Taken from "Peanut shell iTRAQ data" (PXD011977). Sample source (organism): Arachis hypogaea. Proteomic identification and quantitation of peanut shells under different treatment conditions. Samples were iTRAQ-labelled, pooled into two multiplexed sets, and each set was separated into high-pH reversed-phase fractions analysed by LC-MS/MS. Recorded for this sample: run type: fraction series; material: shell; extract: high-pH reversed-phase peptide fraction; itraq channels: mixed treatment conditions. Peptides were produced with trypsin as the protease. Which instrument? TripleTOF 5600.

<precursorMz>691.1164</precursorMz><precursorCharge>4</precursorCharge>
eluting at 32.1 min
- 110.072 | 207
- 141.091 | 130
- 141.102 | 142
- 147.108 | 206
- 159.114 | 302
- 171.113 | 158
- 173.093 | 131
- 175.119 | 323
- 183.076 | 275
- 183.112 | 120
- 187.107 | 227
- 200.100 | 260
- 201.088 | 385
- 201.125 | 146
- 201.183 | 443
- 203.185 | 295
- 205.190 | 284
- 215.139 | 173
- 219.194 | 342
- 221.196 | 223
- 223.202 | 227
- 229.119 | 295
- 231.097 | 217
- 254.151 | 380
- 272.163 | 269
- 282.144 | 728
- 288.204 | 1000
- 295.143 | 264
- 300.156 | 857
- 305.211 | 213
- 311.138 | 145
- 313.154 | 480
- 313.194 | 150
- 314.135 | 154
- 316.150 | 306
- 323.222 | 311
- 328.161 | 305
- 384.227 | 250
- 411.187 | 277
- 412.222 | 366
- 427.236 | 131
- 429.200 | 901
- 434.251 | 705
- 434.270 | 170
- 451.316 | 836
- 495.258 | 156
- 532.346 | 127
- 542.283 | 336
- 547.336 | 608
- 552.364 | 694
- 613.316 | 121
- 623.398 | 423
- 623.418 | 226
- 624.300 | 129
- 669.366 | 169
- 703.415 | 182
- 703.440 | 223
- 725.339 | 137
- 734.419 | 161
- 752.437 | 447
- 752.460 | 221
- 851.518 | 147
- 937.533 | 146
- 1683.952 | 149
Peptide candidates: {"[Acetyl]-ASVEIAQQVPTNVTETEAVEATK[iTRAQ8plex]": 0.90}
PTMs: acetylation on the N-terminus and an iTRAQ 8-plex tag on K23
Formula: C111[13C]7H197N30[15N]O44
Theoretical neutral mass: 2760.4336 Da
Mass error: +1.1 ppm
Matched intensity: 41%
Backbone bonds with an ion: 10 of 22
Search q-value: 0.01
Precursor neutral mass: 2760.436 Da
Order not fixed by the main ion series: A1-S2, Q7-A18
Assignments: 173.093 [a2] | 183.076 [b2-H2O] | 201.088 [b2] | 272.163 [a3] | 282.144 [b3-H2O] | 300.156 [b3] | 305.211 [cleaved tag] | 316.150 [internal-SVE] | 328.161 [internal-AQQ] | 411.187 [b4-H2O] | 412.222 [internal-VPTN] | 429.200 [b4] | 451.316 [y1] | 542.283 [b5] | 552.364 [y2] | 613.316 [b6] | 623.398 [y3] | 752.437 [y4] | 851.518 [y5]